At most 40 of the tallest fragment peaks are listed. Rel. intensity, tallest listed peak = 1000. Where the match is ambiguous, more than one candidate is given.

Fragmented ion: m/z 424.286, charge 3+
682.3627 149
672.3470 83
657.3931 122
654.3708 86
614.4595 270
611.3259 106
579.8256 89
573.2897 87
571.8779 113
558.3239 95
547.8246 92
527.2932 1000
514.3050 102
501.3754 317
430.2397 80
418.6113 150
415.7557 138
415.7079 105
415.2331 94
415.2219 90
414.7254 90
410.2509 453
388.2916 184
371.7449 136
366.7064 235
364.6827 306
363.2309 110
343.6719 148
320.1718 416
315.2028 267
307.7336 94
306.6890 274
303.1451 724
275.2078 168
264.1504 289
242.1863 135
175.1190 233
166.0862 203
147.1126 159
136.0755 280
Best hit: KTKEAVLLLKK (99%)
Modifications: none | Molecular formula: C59H111N15O15 | Monoisotopic mass: 1269.8384 Da | Backbone bonds with an ion: 7 of 10 | From protein: Large ribosomal subunit protein uL4 (RPL4, P36578) | Species: Homo sapiens | Observed mass: 1269.836 Da
Assigned peaks:
682.3627 149 [?]
672.3470 83 [?]
657.3931 122 [b6]
654.3708 86 [?]
614.4595 270 [y5]
611.3259 106 [?]
579.8256 89 [?]
573.2897 87 [?]
571.8779 113 [y10(2+)]
558.3239 95 [b5]
547.8246 92 [?]
527.2932 1000 [?]
514.3050 102 [?]
501.3754 317 [y4]
430.2397 80 [?]
418.6113 150 [precursor-NH3(3+)]
415.7557 138 [?]
415.7079 105 [?]
415.2331 94 [?]
415.2219 90 [?]
414.7254 90 [?]
410.2509 453 [?]
388.2916 184 [y3]
371.7449 136 [?]
366.7064 235 [?]
364.6827 306 [?]
363.2309 110 [?]
343.6719 148 [?]
320.1718 416 [?]
315.2028 267 [?]
307.7336 94 [y5(2+)]
306.6890 274 [?]
303.1451 724 [?]
275.2078 168 [y2]
264.1504 289 [?]
242.1863 135 [?]
175.1190 233 [?]
166.0862 203 [?]
147.1126 159 [y1]
136.0755 280 [?]

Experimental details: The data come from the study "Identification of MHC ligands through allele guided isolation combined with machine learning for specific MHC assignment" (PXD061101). Sample organism: Homo sapiens. Conditions of this sample: strain: LP-1; material: cell line MHC class I immunopeptides; extract: sequential acetonitrile elution (mix). The samples were not digested with a protease. Instrument and fragmentation method: Q Exactive, HCD.